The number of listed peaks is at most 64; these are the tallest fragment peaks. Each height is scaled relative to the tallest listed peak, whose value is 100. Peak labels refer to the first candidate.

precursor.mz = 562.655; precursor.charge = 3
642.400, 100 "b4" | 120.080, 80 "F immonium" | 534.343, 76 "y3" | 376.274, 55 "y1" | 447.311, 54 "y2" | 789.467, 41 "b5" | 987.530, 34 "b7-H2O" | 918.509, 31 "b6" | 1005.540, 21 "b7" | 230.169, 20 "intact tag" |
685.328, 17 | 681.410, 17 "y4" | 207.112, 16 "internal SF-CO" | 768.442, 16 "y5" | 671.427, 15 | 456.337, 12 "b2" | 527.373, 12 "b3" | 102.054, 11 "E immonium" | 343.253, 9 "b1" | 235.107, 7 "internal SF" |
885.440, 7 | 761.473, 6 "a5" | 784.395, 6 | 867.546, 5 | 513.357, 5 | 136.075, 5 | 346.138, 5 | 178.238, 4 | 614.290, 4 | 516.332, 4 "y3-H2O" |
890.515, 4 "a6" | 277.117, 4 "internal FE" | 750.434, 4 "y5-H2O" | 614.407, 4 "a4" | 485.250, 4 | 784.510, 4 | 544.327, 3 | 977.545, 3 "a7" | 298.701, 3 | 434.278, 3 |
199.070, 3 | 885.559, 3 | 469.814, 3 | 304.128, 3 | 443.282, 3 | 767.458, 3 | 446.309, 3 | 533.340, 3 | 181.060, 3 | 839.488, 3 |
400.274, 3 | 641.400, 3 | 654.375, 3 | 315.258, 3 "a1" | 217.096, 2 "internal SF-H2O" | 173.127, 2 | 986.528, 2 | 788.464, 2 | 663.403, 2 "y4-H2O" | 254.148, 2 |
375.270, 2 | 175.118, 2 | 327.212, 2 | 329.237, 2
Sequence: [TMT6plex]-LLADFESFSAK[TMT6plex]
ID confidence: confident, 99%
Calculated mass: 1684.9442 Da; Share of listed intensity explained: 82%; Bond coverage: 10 of 10; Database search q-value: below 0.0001; Observed mass: 1684.943 Da; Stretches of unproven order: none

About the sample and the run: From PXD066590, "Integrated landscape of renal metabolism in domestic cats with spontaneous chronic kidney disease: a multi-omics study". Organism: Felis catus. The sample: material: kidney cortex. Protease for the digest: trypsin. Mass spectrometer: Orbitrap Fusion Lumos.